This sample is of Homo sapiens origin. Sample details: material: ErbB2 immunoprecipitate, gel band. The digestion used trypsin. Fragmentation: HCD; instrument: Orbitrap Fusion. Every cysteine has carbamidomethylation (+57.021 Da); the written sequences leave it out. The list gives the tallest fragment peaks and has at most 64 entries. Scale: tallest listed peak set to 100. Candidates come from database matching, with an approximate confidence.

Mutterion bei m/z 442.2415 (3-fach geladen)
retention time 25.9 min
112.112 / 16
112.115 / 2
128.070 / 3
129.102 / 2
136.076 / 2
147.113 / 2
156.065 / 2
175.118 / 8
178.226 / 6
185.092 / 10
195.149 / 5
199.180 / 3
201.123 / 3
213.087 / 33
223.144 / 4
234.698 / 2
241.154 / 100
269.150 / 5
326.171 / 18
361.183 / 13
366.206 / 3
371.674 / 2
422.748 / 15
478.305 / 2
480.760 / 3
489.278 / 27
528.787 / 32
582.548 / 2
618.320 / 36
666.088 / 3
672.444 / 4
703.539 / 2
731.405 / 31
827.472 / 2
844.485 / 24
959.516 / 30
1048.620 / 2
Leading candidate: [+26.0157]-EIPDLLEKGER
Match probability: 85%
Competing matches: none close
PTMs: an acetaldehyde adduct on the N-terminus; Theoretical neutral mass: 1323.7034 Da; Error: -0.6 ppm; Intensity explained: 85%; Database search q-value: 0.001; Measured neutral mass: 1323.703 Da; Residues the ladder does not order: G9-E10
Peak labels:
175.118: y1 +R
361.183: y3 +GE
489.278: y4 +K
618.320: y5 +E
731.405: y6 +L
844.485: y7 +L
422.748: y7^2
959.516: y8 +D
528.787: y9^2 +P
156.065: b1 +[+26.0157]-E
269.150: b2 +I
366.206: b3 +P
128.070: a1
241.154: a2
185.092: internal-PD-CO
213.087: internal-PD
326.171: internal-IPD